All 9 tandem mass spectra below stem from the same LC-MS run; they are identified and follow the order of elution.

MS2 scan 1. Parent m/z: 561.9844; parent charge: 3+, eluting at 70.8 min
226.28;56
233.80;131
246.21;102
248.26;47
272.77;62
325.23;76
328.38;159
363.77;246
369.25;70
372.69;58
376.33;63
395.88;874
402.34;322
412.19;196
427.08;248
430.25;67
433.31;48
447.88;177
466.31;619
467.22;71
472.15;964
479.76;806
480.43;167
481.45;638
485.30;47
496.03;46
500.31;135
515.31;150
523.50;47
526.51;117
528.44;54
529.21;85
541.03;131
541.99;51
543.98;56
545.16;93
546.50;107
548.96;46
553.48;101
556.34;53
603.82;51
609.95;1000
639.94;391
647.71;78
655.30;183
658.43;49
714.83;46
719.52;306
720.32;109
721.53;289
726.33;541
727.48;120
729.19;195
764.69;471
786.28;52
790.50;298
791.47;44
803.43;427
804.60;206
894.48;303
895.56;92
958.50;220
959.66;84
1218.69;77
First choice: [TMT6plex]-EAPQAPAPQVPPPR - 0.90
Share of listed intensity explained: 52%
Order taken from the database: E1-A2, P3-Q4, P6-A7, P8-V10, P12-R14
Interpreted peaks: 233.80 -> y4^2+, 328.38 -> b4^2+, 363.77 -> b5^2+, 369.25 -> y3, 395.88 -> y7^2+, 402.34 -> a2, 412.19 -> b2-H2O, 430.25 -> b2, 447.88 -> b7^2+, 466.31 -> y4, 467.22 -> y4 isotope, 479.76 -> y9^2+, 515.31 -> y10^2+, 609.95 -> b10^2+, 655.30 -> b4, 658.43 -> b11^2+, 726.33 -> b5, 727.48 -> b5 isotope, 790.50 -> y7, 791.47 -> y7 isotope, 894.48 -> b7, 895.56 -> b7 isotope, 958.50 -> y9, 959.66 -> y9 isotope, 1218.69 -> b10

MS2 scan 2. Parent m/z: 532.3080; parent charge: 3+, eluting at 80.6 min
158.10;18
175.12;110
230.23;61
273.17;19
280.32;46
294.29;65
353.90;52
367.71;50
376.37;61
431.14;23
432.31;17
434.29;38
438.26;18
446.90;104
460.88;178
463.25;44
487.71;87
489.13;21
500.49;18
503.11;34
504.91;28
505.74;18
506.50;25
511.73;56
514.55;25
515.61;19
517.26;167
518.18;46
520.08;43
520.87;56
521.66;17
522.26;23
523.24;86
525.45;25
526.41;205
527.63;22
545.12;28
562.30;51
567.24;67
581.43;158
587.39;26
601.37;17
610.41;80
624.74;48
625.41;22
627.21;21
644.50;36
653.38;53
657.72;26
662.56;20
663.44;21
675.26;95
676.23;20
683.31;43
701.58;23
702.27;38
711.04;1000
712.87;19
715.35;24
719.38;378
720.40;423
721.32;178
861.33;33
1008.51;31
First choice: [TMT6plex]-K[TMT6plex]FWLQSGDR - 0.99
Share of listed intensity explained: 45%
Order taken from the database: S6-G7
Interpreted peaks: 175.12 -> y1, 431.14 -> y7^2+, 434.29 -> y4, 460.88 -> b3^2+, 504.91 -> y8^2+, 517.26 -> b4^2+, 526.41 -> precursor-H2O^3+, 562.30 -> y5, 581.43 -> b5^2+, 587.39 -> b1, 653.38 -> b7^2+, 675.26 -> y6, 676.23 -> y6 isotope, 711.04 -> b8^2+, 861.33 -> y7, 1008.51 -> y8

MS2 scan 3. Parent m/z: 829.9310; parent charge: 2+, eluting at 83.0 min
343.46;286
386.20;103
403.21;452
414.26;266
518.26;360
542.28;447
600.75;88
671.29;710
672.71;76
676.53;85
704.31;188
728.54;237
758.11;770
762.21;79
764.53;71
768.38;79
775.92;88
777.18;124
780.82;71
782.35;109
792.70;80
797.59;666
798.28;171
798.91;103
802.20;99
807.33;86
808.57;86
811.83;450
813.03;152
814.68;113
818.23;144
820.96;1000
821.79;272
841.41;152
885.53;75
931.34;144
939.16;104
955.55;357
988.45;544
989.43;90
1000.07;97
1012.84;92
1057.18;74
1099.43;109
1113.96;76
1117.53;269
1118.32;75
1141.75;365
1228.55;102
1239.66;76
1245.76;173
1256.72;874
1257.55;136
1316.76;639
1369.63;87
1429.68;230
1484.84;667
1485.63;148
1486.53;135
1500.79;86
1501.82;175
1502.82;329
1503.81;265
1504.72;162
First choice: [TMT6plex]-LAQEGLNGEDLDR - 0.99
Share of listed intensity explained: 60%
Order taken from the database: G8-E9
Interpreted peaks: 343.46 -> b1, 386.20 -> a2 or y3-NH3, 403.21 -> y3, 414.26 -> b2, 518.26 -> y4, 542.28 -> b3, 671.29 -> b4, 704.31 -> y6, 728.54 -> b5, 818.23 -> y7, 820.96 -> precursor-H2O^2+, 841.41 -> b6, 931.34 -> y8, 955.55 -> b7, 988.45 -> y9, 989.43 -> y9 isotope, 1099.43 -> y10-H2O, 1117.53 -> y10, 1141.75 -> b9, 1228.55 -> y11-NH3 or a10, 1239.66 -> b10-NH3, 1245.76 -> y11, 1256.72 -> b10, 1257.55 -> b10 isotope, 1316.76 -> y12, 1369.63 -> b11, 1484.84 -> b12

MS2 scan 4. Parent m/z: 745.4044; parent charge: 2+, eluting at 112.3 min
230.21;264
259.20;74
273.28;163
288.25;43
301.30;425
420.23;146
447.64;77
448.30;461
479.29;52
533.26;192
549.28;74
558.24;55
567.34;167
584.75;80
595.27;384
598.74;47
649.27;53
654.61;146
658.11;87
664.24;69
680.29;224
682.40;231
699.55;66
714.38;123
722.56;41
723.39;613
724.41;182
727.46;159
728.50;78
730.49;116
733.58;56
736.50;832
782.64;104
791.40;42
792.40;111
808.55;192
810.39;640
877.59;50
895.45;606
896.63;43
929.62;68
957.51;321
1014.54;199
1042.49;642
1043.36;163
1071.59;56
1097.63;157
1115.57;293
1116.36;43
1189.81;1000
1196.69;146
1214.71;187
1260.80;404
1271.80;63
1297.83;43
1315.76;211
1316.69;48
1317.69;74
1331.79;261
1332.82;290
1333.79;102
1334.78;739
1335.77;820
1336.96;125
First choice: [TMT6plex]-AFFSQFGTVTR - 0.99
Share of listed intensity explained: 61%
Order taken from the database: none
Interpreted peaks: 259.20 -> y2-NH3, 273.28 -> a1, 301.30 -> b1, 420.23 -> a2, 448.30 -> b2, 533.26 -> y5, 567.34 -> a3, 595.27 -> b3, 664.24 -> b4-H2O, 680.29 -> y6, 682.40 -> b4, 736.50 -> precursor-H2O^2+, 791.40 -> y7-NH3, 792.40 -> b5-H2O, 808.55 -> y7, 810.39 -> b5, 877.59 -> y8-H2O, 895.45 -> y8, 896.63 -> y8 isotope, 929.62 -> a6, 957.51 -> b6, 1014.54 -> b7, 1042.49 -> y9, 1043.36 -> y9 isotope, 1097.63 -> b8-H2O, 1115.57 -> b8, 1189.81 -> y10, 1196.69 -> b9-H2O, 1214.71 -> b9, 1297.83 -> b10-H2O, 1315.76 -> b10, 1316.69 -> b10 isotope

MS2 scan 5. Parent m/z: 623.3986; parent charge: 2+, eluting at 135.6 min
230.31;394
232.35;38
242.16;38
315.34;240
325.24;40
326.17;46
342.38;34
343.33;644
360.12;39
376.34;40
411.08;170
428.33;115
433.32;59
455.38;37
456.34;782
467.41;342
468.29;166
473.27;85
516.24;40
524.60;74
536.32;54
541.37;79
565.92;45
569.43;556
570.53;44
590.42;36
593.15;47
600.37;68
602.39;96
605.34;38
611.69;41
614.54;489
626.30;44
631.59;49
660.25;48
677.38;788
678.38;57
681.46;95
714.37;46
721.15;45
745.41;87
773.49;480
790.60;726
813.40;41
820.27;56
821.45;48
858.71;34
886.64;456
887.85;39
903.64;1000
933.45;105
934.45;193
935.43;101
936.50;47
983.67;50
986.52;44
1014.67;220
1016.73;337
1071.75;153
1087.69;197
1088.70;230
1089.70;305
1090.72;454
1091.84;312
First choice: [TMT6plex]-LLIGFLQGR - 0.99
Share of listed intensity explained: 60%
Order taken from the database: G4-F5
Interpreted peaks: 315.34 -> a1, 343.33 -> b1, 360.12 -> y3, 428.33 -> a2, 456.34 -> b2, 473.27 -> y4, 541.37 -> a3, 569.43 -> b3, 570.53 -> b3 isotope, 602.39 -> y5-H2O, 614.54 -> precursor-H2O^2+, 677.38 -> y6, 678.38 -> y6 isotope, 773.49 -> b5, 790.60 -> y7, 858.71 -> a6, 886.64 -> b6, 903.64 -> y8, 1014.67 -> b7, 1071.75 -> b8

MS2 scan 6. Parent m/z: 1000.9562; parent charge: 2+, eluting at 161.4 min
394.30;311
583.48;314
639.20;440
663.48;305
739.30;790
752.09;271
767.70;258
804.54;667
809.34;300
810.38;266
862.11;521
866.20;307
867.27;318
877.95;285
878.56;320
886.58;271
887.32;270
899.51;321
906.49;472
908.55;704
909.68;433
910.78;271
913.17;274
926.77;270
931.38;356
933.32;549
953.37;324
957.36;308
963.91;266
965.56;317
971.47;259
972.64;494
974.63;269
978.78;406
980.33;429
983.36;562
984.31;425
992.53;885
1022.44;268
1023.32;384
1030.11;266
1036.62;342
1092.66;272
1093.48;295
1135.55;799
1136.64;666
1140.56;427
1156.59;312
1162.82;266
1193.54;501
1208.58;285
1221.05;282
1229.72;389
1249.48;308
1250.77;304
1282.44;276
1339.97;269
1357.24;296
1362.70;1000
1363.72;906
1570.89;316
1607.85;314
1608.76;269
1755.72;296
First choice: [TMT6plex]-GMGGMGGMGGLGGLGGMFGGGG - 0.90
Share of listed intensity explained: 34%
Order taken from the database: G1-M5, G6-M8, G15-M17, F18-G22
Interpreted peaks: 394.30 -> y5, 639.20 -> y8, 663.48 -> b5, 752.09 -> y9, 809.34 -> y10, 866.20 -> y11, 908.55 -> b8, 909.68 -> b8 isotope, 965.56 -> b9, 1022.44 -> b10, 1036.62 -> y13, 1093.48 -> y14, 1135.55 -> b11, 1136.64 -> b11 isotope, 1249.48 -> b13, 1362.70 -> b14, 1363.72 -> b14 isotope, 1607.85 -> b17, 1608.76 -> b17 isotope

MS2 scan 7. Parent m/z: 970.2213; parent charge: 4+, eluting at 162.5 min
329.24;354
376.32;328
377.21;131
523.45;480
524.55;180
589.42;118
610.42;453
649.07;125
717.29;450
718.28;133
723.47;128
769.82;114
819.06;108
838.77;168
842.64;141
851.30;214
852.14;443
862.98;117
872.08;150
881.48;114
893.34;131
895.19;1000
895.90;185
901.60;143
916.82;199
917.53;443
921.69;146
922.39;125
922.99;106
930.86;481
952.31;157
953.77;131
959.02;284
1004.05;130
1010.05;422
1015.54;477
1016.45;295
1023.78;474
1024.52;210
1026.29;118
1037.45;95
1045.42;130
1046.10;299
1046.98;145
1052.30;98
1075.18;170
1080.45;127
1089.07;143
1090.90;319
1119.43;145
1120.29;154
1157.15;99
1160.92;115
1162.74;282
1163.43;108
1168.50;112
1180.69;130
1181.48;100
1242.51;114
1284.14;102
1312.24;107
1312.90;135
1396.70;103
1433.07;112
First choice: [TMT6plex]-VPYQPSNPEASC[Carbamidomethyl]C[Carbamidomethyl]LWASPEAFSFGGADLSFK[TMT6plex] - 0.99
Share of listed intensity explained: 49%
Order taken from the database: P2-Y3, P5-S6, P8-A10, S11-W15, P18-A26
Interpreted peaks: 329.24 -> b1, 376.32 -> y1, 523.45 -> y2, 524.55 -> y2 isotope, 589.42 -> b3, 610.42 -> y3, 717.29 -> b4, 718.28 -> b4 isotope, 723.47 -> y4, 838.77 -> y5, 895.19 -> y15^2+, 901.60 -> b6, 921.69 -> y16-H2O^2+, 930.86 -> y16^2+, 1010.05 -> b15^2+, 1015.54 -> b7, 1016.45 -> b7 isotope, 1023.78 -> y17^2+ or y8, 1045.42 -> b16^2+, 1089.07 -> b17^2+, 1312.90 -> b10

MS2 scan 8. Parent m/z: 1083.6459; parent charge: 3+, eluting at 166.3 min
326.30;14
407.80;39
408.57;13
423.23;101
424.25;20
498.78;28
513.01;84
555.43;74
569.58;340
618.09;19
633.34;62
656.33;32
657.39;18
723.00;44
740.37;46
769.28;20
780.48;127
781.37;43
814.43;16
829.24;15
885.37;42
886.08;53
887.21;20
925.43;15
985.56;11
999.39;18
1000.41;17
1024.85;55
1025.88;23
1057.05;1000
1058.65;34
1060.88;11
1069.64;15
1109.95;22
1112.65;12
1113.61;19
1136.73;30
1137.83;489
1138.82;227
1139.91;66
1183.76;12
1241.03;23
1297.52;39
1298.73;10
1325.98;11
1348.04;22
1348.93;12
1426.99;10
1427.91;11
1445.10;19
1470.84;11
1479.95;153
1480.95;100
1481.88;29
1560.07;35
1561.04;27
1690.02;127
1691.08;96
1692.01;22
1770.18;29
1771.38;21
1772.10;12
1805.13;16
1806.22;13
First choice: [TMT6plex]-K[TMT6plex]LNPLLPPLDPIPAQAITELTPWPR - 0.99
Share of listed intensity explained: 79%
Order taken from the database: K1-N3, P4-L5, P7-L9, P11-I12, P13-Q15, I17-E19, P22-R25
Interpreted peaks: 407.80 -> b3^2+, 513.01 -> b5^2+, 555.43 -> y4, 569.58 -> b6^2+, 723.00 -> b9^2+, 740.37 -> y13^2+, 780.48 -> b10^2+, 1024.85 -> b5, 1025.88 -> b5 isotope, 1057.05 -> y19^2+, 1109.95 -> a6, 1112.65 -> y9, 1137.83 -> b6, 1138.82 -> b6 isotope, 1183.76 -> y10, 1241.03 -> b19^2+, 1297.52 -> b20^2+, 1348.04 -> b21^2+, 1479.95 -> y13, 1480.95 -> y13 isotope, 1560.07 -> b10, 1561.04 -> b10 isotope, 1690.02 -> y15, 1691.08 -> y15 isotope, 1770.18 -> b12, 1771.38 -> b12 isotope, 1805.13 -> y16, 1806.22 -> y16 isotope

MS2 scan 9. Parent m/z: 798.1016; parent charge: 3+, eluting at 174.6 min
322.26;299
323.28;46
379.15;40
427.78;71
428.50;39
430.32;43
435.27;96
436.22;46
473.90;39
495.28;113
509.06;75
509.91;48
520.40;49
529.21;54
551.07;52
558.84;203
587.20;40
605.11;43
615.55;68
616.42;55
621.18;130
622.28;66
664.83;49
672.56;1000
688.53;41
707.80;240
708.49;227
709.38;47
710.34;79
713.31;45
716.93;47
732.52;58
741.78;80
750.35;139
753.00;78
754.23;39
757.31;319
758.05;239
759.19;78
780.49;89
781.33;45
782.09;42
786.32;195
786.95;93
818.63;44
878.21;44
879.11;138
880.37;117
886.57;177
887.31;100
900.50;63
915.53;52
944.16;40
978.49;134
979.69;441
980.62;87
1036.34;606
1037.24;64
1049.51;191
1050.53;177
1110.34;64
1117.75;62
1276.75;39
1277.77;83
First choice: [TMT6plex]-SLVNNPYVNLAVEEWLFR - 0.99
Share of listed intensity explained: 55%
Order taken from the database: S1-L2, P6-Y7, N9-L10, V12-E13, F17-R18
Interpreted peaks: 322.26 -> y2, 430.32 -> b2, 435.27 -> y3, 529.21 -> b3, 558.84 -> b8^2+, 621.18 -> y4, 622.28 -> y4 isotope, 672.56 -> b10^2+, 688.53 -> y11^2+, 707.80 -> b11^2+, 750.35 -> y5, 757.31 -> b5 or b12^2+, 818.63 -> y13^2+, 886.57 -> b14^2+, 978.49 -> y7, 979.69 -> b15^2+, 1036.34 -> b16^2+, 1049.51 -> y8, 1276.75 -> y10

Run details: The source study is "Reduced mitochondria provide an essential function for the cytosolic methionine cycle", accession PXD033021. The biological source of the sample is Paratrimastix pyriformis. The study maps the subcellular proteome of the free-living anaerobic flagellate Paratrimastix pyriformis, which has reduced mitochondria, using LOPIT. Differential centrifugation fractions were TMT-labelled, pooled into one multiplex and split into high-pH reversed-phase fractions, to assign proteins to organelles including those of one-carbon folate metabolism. Sample conditions: material: cells; tmt channels: differential centrifugation subcellular fractions (LOPIT). The protease used was trypsin. Measured on Orbitrap Fusion (CID). Fragment masses are of low resolution, good to about 0.5 m/z.